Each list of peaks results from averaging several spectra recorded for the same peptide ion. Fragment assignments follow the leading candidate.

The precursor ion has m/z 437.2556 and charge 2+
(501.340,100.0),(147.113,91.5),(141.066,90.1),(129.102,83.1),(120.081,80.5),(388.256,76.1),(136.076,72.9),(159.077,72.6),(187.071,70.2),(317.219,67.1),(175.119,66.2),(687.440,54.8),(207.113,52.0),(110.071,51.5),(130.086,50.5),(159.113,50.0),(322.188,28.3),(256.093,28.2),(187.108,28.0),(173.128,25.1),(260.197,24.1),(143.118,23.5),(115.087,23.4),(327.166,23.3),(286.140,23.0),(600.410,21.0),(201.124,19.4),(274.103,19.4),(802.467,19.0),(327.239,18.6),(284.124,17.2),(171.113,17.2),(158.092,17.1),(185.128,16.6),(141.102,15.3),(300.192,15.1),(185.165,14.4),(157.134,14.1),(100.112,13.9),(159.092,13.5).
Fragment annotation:
  147.113 y1 +K
  260.197 y2 +L
  317.219 y3 +G
  388.256 y4 +A
  501.340 y5 +L
  600.410 y6 +V
  687.440 y7 +S
  802.467 y8 +D
  187.071 b2 +AD
  274.103 b3 +S
  129.102 y1-H2O
  130.086 y1-NH3
  300.192 y3-NH3
  256.093 b3-H2O
  159.077 a2
  143.118 internal-GL-CO
  157.134 internal-LA-CO
  159.113 internal-SV-CO
  171.113 internal-GL
  185.128 internal-LA
  187.108 internal-SV
Candidate: ADSVLAGLK [99%]
PTMs: none
Elemental formula: C38H68N10O13
Matched intensity: 59%
Protein: 2-C-methyl-D-erythritol 4-phosphate cytidylyltransferase (ispD, Q46893)
Protein's organism: Escherichia coli
Stretches of unproven order: none

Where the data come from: Organism: Escherichia coli. Fragmentation was done with HCD.